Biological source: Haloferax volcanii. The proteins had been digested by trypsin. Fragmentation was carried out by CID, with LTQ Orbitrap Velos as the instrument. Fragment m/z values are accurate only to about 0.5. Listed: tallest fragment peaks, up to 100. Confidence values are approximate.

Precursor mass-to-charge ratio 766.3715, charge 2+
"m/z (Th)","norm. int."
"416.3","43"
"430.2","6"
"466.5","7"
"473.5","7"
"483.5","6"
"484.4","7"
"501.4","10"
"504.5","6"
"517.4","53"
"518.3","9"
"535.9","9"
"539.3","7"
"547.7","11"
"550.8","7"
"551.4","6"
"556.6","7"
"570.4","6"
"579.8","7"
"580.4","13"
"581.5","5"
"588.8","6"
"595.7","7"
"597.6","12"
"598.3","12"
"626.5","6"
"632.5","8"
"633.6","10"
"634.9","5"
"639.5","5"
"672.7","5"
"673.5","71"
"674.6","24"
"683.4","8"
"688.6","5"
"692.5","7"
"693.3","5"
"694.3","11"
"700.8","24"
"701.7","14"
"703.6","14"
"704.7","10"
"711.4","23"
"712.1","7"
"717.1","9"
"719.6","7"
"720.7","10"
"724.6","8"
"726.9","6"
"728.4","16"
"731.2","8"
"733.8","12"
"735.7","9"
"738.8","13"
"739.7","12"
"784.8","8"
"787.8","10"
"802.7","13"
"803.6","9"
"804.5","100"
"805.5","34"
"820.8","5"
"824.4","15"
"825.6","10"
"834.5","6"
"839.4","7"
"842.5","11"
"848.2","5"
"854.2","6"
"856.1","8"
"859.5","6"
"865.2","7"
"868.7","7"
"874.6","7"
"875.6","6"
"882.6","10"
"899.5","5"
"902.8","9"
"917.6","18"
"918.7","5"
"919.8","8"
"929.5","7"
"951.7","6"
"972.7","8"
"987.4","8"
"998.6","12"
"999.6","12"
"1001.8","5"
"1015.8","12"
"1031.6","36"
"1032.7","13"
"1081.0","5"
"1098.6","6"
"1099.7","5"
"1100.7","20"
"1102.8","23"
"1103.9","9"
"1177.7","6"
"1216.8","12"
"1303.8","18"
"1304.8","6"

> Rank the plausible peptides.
{"MPSNANIMGVTPGSR": "99%"}

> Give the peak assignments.
416.3 -> y4, 484.4 -> b5-17, 501.4 -> b5, 517.4 -> y5, 518.3 -> y5 13C, 598.3 -> b6-17, 673.5 -> y7, 674.6 -> y7 13C, 711.4 -> b7-17, 728.4 -> b7, 804.5 -> y8, 805.5 -> y8 13C, 842.5 -> b8-17, 859.5 -> b8, 899.5 -> b9-17, 917.6 -> y9, 918.7 -> y9 13C, 998.6 -> b10-17, 1031.6 -> y10, 1032.7 -> y10 13C, 1098.6 -> b11-18, 1102.8 -> y11, 1103.9 -> y11 13C, 1216.8 -> y12, 1303.8 -> y13, 1304.8 -> y13 13C